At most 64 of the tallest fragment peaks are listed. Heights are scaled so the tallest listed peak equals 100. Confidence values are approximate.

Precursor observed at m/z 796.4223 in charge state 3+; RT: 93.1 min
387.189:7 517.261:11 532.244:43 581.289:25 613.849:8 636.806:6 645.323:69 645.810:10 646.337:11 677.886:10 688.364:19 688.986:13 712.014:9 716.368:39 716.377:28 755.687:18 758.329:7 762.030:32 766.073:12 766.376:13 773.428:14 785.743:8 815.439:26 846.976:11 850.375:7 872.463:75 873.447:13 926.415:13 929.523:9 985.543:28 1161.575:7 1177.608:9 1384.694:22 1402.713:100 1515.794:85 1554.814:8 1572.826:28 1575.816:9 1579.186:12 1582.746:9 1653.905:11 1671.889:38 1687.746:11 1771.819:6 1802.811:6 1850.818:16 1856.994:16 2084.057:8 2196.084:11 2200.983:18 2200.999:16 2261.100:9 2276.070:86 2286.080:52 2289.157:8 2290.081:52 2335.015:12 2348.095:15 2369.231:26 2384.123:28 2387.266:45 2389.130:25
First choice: EFFRDPQLQQLIGVALENNR
Conf.: fairly confident, 90%
Mods: none
Theoretical neutral mass: 2386.2393 Da
Matched intensity: 44%
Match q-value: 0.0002
Annotated peaks:
- 517.261: b8²⁺
- 532.244: y4
- 581.289: b9²⁺
- 613.849: y11²⁺
- 636.806: b10-NH3²⁺
- 677.886: y12²⁺
- 716.368: y6
- 815.439: y7
- 846.976: y15²⁺
- 872.463: y8
- 985.543: y9
- 1161.575: b9
- 1384.694: b11-H2O
- 1402.713: b11
- 1515.794: b12
- 1554.814: b13-H2O
- 1572.826: b13
- 1671.889: b14
- 2387.266: precursor

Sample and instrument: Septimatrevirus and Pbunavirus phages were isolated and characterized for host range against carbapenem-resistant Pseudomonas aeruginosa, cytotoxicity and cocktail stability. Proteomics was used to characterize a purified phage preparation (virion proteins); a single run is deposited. Protease for the digest: trypsin. Note that the instrument was timsTOF HT.